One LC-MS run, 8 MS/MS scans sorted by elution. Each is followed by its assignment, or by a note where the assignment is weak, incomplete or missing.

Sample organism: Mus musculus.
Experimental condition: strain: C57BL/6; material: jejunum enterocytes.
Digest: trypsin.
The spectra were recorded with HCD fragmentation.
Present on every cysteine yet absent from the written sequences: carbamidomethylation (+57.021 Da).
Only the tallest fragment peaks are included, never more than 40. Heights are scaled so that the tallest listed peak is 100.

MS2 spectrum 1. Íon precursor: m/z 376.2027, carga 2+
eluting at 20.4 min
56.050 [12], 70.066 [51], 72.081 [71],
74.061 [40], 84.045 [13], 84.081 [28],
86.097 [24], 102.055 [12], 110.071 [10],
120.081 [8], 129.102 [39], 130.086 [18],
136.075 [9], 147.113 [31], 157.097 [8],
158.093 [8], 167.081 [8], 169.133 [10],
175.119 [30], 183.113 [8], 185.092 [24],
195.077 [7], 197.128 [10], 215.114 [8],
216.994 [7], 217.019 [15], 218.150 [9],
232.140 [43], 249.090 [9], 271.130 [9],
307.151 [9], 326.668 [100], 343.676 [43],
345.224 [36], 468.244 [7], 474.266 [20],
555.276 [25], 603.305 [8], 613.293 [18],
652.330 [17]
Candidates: {"VPSSYAK": "99%"}
PTMs: none
Monoisotopic mass: 750.3912 Da
Precursor mass error: -0.5 ppm
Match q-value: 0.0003
Observed mass: 750.391 Da
Fragment assignments: {"imm P": 70.066, "imm V": 72.081, "imm K-NH3": 84.081, "y_1-H2O": 129.102, "y_1-NH3": 130.086, "imm Y": 136.075, "y_1": 147.113, "internal-PS-CO": 157.097, "internal-PS-H2O": 167.081, "a_2": 169.133, "internal-PS": 185.092, "b_2": 197.128, "y_2": 218.150, "y_6++": 326.668, "y_4": 468.244, "y_5": 555.276, "y_6": 652.330}

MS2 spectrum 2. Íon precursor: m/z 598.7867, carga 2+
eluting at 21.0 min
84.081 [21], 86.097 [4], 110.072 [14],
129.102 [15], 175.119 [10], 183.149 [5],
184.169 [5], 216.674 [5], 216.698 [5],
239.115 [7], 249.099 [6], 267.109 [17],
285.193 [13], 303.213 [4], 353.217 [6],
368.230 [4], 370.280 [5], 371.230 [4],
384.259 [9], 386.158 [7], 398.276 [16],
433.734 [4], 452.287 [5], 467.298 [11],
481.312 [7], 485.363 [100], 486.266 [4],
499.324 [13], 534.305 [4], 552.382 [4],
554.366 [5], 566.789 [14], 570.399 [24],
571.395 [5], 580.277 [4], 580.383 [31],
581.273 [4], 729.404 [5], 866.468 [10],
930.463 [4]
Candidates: {"HEHQVM(ox)LMR": "55%", "HEHQVMLM(ox)R": "35%"}
These differ only in where the modification sits.
Observed mass: 1195.559 Da
Fragment assignments, taking the likeliest candidate: {"imm L/I": 86.097, "imm H": 110.072, "y_1": 175.119, "a_2": 239.115, "b_2-H2O": 249.099, "b_2": 267.109, "b_3-H2O": 386.158, "precursor-CH4SO++": 566.789, "y_6-CH4SO": 729.404, "y_7-CH4SO": 866.468, "y_7": 930.463}

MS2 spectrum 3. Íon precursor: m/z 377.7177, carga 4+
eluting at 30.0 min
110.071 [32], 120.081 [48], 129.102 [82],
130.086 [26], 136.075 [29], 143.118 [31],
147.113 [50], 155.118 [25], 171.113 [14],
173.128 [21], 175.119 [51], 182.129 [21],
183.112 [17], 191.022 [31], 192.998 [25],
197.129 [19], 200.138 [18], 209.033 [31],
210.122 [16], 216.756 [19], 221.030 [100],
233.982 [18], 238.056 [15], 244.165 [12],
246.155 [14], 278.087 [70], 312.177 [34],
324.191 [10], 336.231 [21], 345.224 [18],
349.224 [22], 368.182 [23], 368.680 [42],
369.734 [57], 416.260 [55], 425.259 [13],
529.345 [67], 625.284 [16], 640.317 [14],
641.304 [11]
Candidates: {"GLKYIHSANVLHR": "90%"}
PTMs: none
Monoisotopic mass: 1506.8419 Da
Precursor mass error: -0.2 ppm
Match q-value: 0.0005
Observed mass: 1506.842 Da
Fragment assignments: {"imm H": 110.071, "imm Y": 136.075, "a_2": 143.118, "b_2": 171.113, "y_1": 175.119, "y_2": 312.177, "y_3": 425.259}

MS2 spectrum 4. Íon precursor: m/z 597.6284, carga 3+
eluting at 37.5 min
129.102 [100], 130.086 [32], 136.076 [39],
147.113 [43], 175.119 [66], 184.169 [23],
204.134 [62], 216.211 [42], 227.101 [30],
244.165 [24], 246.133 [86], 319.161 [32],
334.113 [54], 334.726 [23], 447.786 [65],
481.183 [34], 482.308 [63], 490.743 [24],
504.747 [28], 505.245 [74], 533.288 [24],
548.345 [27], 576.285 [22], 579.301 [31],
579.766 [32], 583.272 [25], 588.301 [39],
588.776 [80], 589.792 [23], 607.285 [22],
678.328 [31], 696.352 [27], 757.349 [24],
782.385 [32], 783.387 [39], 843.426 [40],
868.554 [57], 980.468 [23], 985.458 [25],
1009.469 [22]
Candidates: {"AGEVERDLDKADGM(ox)IR": "90%"}
PTMs: oxidation on M14
Monoisotopic mass: 1789.8629 Da
Precursor mass error: +0.3 ppm
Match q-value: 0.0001
Observed mass: 1789.863 Da
Fragment assignments: {"y_1": 175.119, "y_5": 607.285, "y_6": 678.328, "b_7": 757.349, "b_9": 985.458}

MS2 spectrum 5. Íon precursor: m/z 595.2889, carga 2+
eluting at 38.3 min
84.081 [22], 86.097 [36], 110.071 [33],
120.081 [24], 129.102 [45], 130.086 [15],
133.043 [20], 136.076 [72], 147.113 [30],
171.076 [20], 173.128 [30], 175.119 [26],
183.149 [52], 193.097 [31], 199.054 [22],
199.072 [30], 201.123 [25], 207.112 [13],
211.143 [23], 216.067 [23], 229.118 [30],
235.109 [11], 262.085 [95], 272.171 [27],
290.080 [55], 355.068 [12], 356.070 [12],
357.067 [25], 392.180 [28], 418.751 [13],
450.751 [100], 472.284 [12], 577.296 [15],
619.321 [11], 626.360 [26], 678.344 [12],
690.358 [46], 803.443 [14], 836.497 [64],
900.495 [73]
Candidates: {"CEPIAM(ox)TVPR": "99%"}
PTMs: oxidation on M6
Monoisotopic mass: 1188.5631 Da
Precursor mass error: +0.1 ppm
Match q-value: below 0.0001
Observed mass: 1188.563 Da
Fragment assignments: {"imm L/I": 86.097, "a_1": 133.043, "internal-TV-CO": 173.128, "y_1": 175.119, "internal-PI-CO": 183.149, "internal-TV": 201.123, "internal-PI": 211.143, "a_2": 262.085, "y_2": 272.171, "b_2": 290.080, "y_8-CH4SO++": 418.751, "y_8++": 450.751, "y_4": 472.284, "y_5": 619.321, "y_6-CH4SO": 626.360, "y_6": 690.358, "y_7": 803.443, "y_8-CH4SO": 836.497, "y_8": 900.495}

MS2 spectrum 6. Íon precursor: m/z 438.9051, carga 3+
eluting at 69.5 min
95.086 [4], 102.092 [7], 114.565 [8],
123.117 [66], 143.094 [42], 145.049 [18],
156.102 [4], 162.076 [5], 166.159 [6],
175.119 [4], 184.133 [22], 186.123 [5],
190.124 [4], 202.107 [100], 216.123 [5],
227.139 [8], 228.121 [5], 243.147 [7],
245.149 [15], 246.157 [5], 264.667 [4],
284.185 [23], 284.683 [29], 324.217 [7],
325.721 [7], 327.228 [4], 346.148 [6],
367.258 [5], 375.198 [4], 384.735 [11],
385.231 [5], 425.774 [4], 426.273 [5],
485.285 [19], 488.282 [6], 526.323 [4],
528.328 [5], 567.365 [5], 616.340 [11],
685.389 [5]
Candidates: {"NVATEALGALEAR": "90%"}
PTMs: none
Monoisotopic mass: 1313.6939 Da
Precursor mass error: -0.3 ppm
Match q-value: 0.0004
Observed mass: 1313.693 Da
Fragment assignments: {"y_1": 175.119, "a_2": 186.123, "y_2": 246.157, "y_3": 375.198, "y_4": 488.282, "y_6": 616.340}

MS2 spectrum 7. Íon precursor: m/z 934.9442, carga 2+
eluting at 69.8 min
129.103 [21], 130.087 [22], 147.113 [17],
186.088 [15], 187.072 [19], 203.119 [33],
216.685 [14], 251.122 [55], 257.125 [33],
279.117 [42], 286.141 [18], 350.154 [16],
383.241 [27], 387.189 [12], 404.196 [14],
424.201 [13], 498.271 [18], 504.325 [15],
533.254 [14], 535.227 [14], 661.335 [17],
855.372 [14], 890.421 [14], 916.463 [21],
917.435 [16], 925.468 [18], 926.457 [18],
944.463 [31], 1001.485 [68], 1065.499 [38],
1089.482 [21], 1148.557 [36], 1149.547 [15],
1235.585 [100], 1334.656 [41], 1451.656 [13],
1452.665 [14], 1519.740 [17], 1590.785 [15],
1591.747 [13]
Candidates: {"FMAGQVSFGPWYDHVK": "99%"}
PTMs: none
Monoisotopic mass: 1867.8716 Da
Precursor mass error: +1.2 ppm
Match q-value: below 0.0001
Observed mass: 1867.874 Da
Fragment assignments: {"y_1-H2O": 129.103, "y_1-NH3": 130.087, "y_1": 147.113, "internal-GQ": 186.088, "a_2": 251.122, "internal-AGQ": 257.125, "b_2": 279.117, "b_3": 350.154, "y_3": 383.241, "y_4": 498.271, "y_5": 661.335, "y_7-H2O": 926.457, "y_7": 944.463, "y_8": 1001.485, "y_9": 1148.557, "y_10": 1235.585, "y_11": 1334.656, "y_13": 1519.740, "y_14": 1590.785}

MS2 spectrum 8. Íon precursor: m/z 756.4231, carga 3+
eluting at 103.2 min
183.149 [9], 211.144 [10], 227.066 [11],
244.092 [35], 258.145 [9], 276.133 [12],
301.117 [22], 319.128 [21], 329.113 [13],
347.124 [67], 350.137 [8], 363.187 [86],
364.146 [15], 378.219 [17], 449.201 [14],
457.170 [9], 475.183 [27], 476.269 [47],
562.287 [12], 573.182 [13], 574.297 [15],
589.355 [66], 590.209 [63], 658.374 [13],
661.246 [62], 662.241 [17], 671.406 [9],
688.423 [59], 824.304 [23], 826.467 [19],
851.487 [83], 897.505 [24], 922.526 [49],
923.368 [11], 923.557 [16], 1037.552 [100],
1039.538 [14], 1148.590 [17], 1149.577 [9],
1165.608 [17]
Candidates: {"LSPLLFLENTEIAAPPLAETK": "90%"}
PTMs: none
Monoisotopic mass: 2266.2461 Da
Precursor mass error: +0.6 ppm
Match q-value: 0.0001
Observed mass: 2266.247 Da
Fragment assignments: {"y_7++": 378.219, "y_6": 658.374, "b_6": 671.406, "y_8": 826.467, "y_9": 897.505}